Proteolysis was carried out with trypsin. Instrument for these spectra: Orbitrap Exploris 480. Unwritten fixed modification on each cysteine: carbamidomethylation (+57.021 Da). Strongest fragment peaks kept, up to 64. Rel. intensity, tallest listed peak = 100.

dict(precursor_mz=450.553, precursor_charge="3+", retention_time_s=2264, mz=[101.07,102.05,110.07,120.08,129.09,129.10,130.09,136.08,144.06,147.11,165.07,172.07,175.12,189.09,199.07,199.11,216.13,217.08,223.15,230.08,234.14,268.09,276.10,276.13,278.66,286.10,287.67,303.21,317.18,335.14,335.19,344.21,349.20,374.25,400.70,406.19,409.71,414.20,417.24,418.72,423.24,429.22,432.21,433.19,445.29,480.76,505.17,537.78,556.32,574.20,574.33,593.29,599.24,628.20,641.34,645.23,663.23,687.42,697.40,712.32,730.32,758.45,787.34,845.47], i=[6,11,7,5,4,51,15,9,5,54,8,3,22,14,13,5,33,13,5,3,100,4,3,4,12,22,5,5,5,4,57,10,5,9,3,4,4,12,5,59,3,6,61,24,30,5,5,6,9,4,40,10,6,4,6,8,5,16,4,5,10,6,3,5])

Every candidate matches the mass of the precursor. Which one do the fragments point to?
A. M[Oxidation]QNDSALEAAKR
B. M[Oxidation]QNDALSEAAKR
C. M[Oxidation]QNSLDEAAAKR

Option: A; peptide: M[Oxidation]QNDSALEAAKR. b and y ions matched in the spectrum: 17 for A, 13 for B and 8 for C.

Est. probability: 0.99
Fragment assignments: 101.07 (imm. Q), 102.05 (imm. E), 175.12 (y1), 223.15 (y4^2+), 276.10 (b2), 278.66 (y5-18^2+), 287.67 (y5^2+), 303.21 (y2), 344.21 (y6^2+), 374.25 (y3), 423.24 (y8^2+), 429.22 (parent-64^3+), 445.29 (y4), 480.76 (y9^2+), 505.17 (b4), 537.78 (y10^2+), 556.32 (y5-18), 574.20 (b5-18), 574.33 (y5), 593.29 (y11-17^2+), 599.24 (b6-64), 645.23 (b6-18), 663.23 (b6), 687.42 (y6), 712.32 (b7-64), 758.45 (y7), 845.47 (y8)